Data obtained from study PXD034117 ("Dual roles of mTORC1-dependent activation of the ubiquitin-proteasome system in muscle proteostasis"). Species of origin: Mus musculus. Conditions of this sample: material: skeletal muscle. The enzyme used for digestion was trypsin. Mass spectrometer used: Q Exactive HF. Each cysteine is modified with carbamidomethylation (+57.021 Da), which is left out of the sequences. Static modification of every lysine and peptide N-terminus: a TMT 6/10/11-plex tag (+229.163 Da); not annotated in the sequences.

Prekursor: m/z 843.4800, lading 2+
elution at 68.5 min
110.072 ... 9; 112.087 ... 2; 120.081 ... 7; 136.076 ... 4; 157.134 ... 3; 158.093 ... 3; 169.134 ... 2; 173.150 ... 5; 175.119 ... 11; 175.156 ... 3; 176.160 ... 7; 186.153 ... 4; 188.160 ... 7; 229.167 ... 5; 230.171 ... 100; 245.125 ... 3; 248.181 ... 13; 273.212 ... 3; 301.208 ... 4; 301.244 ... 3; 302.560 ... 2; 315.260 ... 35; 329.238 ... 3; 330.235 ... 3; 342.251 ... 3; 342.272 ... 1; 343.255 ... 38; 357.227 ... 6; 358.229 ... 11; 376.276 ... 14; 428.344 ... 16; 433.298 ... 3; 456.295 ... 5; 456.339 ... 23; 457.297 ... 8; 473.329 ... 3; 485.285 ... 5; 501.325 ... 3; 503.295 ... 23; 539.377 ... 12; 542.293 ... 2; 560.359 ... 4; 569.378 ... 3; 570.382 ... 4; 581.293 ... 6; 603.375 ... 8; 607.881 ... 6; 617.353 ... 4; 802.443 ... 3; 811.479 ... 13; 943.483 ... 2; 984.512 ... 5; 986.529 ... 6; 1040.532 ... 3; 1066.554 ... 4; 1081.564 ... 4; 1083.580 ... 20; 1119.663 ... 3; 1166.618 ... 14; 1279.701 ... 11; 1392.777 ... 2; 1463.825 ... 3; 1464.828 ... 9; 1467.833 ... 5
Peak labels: 175.119 y1 | 503.295 y4 | 802.443 y7 | 986.529 y9 | 1083.580 y10 | 542.293 y10++ | 343.255 b1 | 456.339 b2 | 603.375 b3 | 158.093 y1-NH3 | 245.125 y2-NH3 | 357.227 y3-H2O | 485.285 y4-H2O | 1066.554 y10-NH3 | 1166.618 y11-CH4SO | 1279.701 y12-CH4SO | 539.377 b3-CH4SO | 1119.663 b9-CH4SO | 315.260 a1 | 428.344 a2 | 811.479 precursor-CH4SO++ | 581.293 int(PPSALD) | 112.087 R-NH3 immonium | 230.171 intact tag
Potential peptides: {"IIM(ox)PPSALDQLSR": 0.99}
Monoisotopic mass: 1684.9385 Da; Intensity explained: 66%; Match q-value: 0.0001; Protein match: Ubiquitin recognition factor in ER-associated degradation protein 1 (Ufd1, P70362); Observed mass: 1684.945 Da; Residues the ladder does not order: P5-S6, A7-D9, Q10-S12